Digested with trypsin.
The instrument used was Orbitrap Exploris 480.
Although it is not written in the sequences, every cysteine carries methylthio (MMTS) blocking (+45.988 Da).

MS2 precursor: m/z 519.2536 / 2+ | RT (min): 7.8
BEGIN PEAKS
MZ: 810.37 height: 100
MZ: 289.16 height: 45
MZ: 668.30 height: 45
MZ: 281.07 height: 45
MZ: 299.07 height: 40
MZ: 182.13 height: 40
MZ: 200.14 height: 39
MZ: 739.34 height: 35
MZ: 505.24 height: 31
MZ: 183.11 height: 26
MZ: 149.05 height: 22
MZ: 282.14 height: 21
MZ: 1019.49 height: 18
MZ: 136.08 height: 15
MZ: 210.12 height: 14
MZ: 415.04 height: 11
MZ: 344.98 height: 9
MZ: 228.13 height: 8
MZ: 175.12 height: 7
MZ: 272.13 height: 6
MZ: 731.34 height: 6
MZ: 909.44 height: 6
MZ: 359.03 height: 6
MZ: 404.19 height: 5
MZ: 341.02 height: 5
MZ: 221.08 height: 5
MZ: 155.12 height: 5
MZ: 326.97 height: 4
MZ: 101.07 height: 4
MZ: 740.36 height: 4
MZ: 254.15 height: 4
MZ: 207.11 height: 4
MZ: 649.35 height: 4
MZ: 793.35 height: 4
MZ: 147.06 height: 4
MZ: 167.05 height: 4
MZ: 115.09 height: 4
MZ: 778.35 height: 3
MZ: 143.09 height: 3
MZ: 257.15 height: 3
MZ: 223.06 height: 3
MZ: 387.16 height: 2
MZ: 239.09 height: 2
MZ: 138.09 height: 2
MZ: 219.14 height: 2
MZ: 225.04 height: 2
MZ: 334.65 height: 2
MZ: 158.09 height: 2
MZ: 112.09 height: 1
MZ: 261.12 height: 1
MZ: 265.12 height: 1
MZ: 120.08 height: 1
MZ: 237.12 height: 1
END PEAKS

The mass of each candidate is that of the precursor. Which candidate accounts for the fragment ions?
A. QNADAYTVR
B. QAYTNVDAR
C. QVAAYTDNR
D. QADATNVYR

C: QVAAYTDNR. b and y ions matched: 2 for A, 2 for B, 10 for C and 2 for D.

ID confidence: high
Identified fragments:
101.07 a1
112.09 imm(R-NH3)
136.08 imm(Y)
158.09 y1-NH3
175.12 y1
200.14 a2
210.12 b2-H2O
228.13 b2
237.12 internal YT-CO
265.12 internal YT
272.13 y2-NH3
289.16 y2
334.65 y5^2+
387.16 y3-NH3
404.19 y3
505.24 y4
668.30 y5
731.34 b7-H2O
739.34 y6
793.35 y7-NH3
810.37 y7
909.44 y8